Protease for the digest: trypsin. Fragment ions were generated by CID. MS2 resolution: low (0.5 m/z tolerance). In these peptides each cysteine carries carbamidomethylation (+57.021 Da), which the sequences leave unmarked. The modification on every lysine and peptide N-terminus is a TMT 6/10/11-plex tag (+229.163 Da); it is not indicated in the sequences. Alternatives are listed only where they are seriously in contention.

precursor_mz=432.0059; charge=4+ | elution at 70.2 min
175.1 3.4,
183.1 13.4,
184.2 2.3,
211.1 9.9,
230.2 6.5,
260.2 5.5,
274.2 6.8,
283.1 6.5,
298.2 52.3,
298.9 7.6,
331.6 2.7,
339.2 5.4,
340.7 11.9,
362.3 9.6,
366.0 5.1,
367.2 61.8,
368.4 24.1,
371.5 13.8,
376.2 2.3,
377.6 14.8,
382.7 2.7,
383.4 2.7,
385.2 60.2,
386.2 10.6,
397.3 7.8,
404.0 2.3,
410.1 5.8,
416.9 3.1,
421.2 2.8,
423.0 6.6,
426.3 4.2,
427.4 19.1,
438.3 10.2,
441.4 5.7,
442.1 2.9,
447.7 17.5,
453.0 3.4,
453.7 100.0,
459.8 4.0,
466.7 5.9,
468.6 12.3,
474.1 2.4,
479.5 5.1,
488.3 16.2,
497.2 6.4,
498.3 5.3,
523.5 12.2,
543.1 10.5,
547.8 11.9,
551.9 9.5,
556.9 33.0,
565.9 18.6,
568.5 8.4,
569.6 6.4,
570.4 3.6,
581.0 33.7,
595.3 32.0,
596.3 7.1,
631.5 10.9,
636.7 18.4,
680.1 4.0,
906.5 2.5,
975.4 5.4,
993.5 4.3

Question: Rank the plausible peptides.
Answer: {"HPTDLLSHPLPLR": "99%"}

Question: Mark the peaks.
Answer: 175.1 -> y1; 385.2 -> y3; 595.3 -> y5; 298.2 -> y5^2; 466.7 -> y8^2; 523.5 -> y9^2; 581.0 -> y10^2; 631.5 -> y11^2; 340.7 -> b4^2; 397.3 -> b5^2; 906.5 -> b6; 993.5 -> b7; 497.2 -> b7^2; 565.9 -> b8^2; 377.6 -> b8^3; 488.3 -> b7-18^2; 556.9 -> b8-18^2; 339.2 -> a1; 367.2 -> b1 or y6^2; 447.7 -> b10^3 or y12-18^3; 453.7 -> b6^2 or y12^3; 386.2 -> y3 isotope; 596.3 -> y5 isotope

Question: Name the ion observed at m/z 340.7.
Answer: The peak at m/z 340.7 comes from b4^2, that is, the first 4 residues (HPTD), charge 2+.

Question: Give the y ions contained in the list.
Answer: y1, y3, y5, y8, y9, y10 and y11.

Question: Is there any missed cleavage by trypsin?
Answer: Zero.